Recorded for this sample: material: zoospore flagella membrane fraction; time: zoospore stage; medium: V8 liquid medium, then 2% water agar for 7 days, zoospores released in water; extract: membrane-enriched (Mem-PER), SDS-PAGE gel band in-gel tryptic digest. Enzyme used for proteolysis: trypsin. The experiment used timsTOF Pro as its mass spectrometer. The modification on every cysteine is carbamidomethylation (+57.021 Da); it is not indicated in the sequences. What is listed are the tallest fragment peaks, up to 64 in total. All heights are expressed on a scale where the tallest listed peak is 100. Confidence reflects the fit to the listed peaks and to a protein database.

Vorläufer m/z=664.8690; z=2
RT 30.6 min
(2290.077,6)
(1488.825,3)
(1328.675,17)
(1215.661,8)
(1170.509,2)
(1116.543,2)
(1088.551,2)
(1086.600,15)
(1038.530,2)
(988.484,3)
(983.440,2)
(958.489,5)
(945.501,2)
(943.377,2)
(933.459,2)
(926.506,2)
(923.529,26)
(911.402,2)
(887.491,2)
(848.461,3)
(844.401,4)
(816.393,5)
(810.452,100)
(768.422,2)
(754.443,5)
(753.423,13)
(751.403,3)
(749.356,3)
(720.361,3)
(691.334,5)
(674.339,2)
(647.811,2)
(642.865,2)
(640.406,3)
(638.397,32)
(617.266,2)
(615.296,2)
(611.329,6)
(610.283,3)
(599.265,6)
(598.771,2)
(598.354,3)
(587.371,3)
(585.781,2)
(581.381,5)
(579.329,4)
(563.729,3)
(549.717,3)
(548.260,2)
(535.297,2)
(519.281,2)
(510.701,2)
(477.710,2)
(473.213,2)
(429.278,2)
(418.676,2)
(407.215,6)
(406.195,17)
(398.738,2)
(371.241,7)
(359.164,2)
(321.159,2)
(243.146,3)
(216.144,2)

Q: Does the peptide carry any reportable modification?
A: No, nothing to report.

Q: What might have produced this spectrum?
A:
#1 LEYLGDGPLPVR | 0.99

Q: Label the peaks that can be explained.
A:
810.452: y8
638.397: y6
923.529: y9
406.195: b3
1086.600: y10
753.423: y7
1215.661: y11
371.241: y3
581.381: y5
958.489: b9
691.334: b6
535.297: y10-NH3(2+)
519.281: b4

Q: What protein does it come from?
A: Uncharacterized protein (L914_00197, W2P7W5), residues 1578 to 1589 (shared; other genes: 5).

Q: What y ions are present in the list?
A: y3, y5, y6, y7, y8, y9, y10 and y11.

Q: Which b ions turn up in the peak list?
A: b3, b4, b6 and b9.